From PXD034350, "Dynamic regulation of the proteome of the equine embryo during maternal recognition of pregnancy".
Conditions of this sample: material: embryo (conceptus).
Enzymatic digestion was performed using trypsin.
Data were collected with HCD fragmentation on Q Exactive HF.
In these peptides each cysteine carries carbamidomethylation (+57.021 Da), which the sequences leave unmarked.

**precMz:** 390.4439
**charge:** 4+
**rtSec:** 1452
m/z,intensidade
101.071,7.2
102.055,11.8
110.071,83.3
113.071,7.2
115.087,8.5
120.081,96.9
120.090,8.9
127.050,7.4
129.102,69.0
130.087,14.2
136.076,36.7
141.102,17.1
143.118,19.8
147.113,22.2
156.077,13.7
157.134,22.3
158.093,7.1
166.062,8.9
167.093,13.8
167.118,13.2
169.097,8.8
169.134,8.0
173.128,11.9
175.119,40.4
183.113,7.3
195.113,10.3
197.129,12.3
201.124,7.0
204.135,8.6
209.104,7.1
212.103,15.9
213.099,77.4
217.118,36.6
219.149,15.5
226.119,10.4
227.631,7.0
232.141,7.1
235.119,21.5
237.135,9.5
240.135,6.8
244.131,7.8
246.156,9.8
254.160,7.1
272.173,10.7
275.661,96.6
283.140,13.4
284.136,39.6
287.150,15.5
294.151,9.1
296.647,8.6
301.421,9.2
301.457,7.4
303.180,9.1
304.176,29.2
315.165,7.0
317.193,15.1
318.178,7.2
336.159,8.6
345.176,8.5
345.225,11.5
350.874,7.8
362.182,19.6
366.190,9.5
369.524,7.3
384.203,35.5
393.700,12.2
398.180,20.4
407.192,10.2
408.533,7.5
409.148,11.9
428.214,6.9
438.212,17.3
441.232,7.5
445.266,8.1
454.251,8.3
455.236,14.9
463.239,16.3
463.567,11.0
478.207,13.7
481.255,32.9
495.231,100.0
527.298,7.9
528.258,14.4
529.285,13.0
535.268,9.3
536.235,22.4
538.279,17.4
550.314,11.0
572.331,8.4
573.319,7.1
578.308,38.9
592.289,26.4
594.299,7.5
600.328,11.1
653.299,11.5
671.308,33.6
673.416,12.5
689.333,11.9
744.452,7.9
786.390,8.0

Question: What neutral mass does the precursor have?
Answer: The value is 1557.746 Da, the product of (m/z − 1.00728) and 4.

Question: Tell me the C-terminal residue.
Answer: Lysine, symbol K.

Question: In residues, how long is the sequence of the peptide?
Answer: The peptide has 14 residues.

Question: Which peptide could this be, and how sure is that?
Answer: DKYEPAAISEHGNK 99%

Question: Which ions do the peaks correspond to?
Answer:
110.071: imm. H
129.102: y1-H2O
136.076: imm. Y
671.308: y6
536.235: b4
147.113: y1
438.212: y4-NH3
455.236: y4
130.087: y1-NH3
102.055: imm. E
653.299: y6-H2O
226.119: b2-H2O
407.192: b3
336.159: y6++
244.131: b2
318.178: y3

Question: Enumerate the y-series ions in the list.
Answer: y1, y3, y4 and y6.

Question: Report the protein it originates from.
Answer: Sodium/potassium-transporting ATPase subunit alpha-1 (ATP1A1, P18907), residues 8 to 21.